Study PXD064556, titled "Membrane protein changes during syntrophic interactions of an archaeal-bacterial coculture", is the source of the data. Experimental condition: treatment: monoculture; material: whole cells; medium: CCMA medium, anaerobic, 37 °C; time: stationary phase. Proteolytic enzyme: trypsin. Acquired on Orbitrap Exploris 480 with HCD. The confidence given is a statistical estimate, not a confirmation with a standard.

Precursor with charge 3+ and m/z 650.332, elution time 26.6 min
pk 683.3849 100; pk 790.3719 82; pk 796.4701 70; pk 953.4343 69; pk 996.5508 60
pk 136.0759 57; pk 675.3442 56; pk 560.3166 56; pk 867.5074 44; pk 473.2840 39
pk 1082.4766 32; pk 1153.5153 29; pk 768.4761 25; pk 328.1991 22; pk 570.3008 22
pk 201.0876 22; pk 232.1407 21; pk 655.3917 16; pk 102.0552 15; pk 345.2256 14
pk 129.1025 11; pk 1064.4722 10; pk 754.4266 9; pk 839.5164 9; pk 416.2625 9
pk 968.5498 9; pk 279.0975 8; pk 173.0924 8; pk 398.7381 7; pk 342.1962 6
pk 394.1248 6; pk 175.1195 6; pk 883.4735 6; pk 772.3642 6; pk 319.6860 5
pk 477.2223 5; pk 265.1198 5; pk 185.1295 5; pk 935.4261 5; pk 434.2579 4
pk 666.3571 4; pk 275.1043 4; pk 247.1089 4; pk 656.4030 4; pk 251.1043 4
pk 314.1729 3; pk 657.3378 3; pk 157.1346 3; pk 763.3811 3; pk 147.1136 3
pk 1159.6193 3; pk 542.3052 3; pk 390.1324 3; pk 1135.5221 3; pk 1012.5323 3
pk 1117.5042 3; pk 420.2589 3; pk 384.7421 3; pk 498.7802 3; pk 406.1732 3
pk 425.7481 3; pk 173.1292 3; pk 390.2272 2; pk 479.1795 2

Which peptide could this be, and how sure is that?
LRENGLIAEYDDSGAIGR, probability 99%

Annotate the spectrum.
y1 at 175.12; y2 at 232.14; y3 at 345.23; y4 at 416.26; y5 at 473.28; y6 at 560.32; y7 at 675.34; y8 at 790.37; y9 at 953.43; y9(2+) at 477.22; y10 at 1082.48; y11 at 1153.52; b5 at 570.30; b6 at 683.38; b6(2+) at 342.20; b7 at 796.47; b7(2+) at 398.74; b8 at 867.51; b8(2+) at 434.26; b9 at 996.55; b9(2+) at 498.78; b10 at 1159.62; y3-NH3 at 328.20; y6-H2O at 542.31; y7-H2O at 657.34; y8-H2O at 772.36; y9-H2O at 935.43; y10-H2O at 1064.47; b6-NH3 at 666.36; b7-NH3(2+) at 390.23; b8-NH3(2+) at 425.75; a6 at 655.39; a7 at 768.48; a8 at 839.52; a9 at 968.55; int. IA-CO at 157.13; int. AE-CO at 173.09; int. IA at 185.13; int. AE at 201.09; int. YD-CO at 251.10; int. YD at 279.10; int. IAE at 314.17; int. YDD at 394.12; int. AEYD at 479.18; imm(E) at 102.06; imm(Y) at 136.08

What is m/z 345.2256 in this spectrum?
It is y3 at m/z 345.2256: the last 3 residues (IGR), charge 1+.